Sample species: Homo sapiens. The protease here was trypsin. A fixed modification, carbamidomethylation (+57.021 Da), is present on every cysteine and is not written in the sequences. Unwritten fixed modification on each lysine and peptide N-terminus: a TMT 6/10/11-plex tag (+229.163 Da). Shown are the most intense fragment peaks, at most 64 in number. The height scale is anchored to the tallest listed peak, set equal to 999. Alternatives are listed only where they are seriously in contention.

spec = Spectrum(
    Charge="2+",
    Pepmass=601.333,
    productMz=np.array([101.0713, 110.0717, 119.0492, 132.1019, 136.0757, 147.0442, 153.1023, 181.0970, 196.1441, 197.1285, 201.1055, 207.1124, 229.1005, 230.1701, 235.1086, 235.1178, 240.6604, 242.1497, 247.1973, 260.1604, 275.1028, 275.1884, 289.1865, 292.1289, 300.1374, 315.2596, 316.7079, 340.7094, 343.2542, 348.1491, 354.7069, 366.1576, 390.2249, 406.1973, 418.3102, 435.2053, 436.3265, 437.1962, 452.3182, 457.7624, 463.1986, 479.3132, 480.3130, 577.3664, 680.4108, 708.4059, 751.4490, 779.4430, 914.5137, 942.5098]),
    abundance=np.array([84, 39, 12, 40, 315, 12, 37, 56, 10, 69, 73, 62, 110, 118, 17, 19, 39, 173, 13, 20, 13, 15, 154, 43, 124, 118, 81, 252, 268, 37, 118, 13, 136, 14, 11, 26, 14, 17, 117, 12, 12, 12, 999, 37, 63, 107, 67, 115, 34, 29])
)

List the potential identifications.
IHPMAYQL
Conf.: confident, 99%

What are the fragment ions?
| m/z | ion |
|---|---|
| 101.0713 | imm(Q) |
| 110.0717 | imm(H) |
| 132.1019 | y1 |
| 136.0757 | imm(Y) |
| 201.1055 | int PM-CO |
| 207.1124 | int AY-CO |
| 229.1005 | int PM |
| 230.1701 | intact tag |
| 235.1086 | int AY |
| 235.1178 | int HP |
| 242.1497 | y2-H2O |
| 260.1604 | y2 |
| 292.1289 | int YQ |
| 300.1374 | int PMA |
| 315.2596 | a1 |
| 343.2542 | b1 |
| 354.7069 | b4 2+ |
| 366.1576 | int HPM |
| 390.2249 | b5 2+ |
| 406.1973 | y3-NH3 |
| 437.1962 | int HPMA |
| 452.3182 | a2 |
| 463.1986 | int PMAY |
| 480.3130 | b2 |
| 577.3664 | b3 |
| 680.4108 | a4 |
| 708.4059 | b4 |
| 751.4490 | a5 |
| 779.4430 | b5 |
| 914.5137 | a6 |
| 942.5098 | b6 |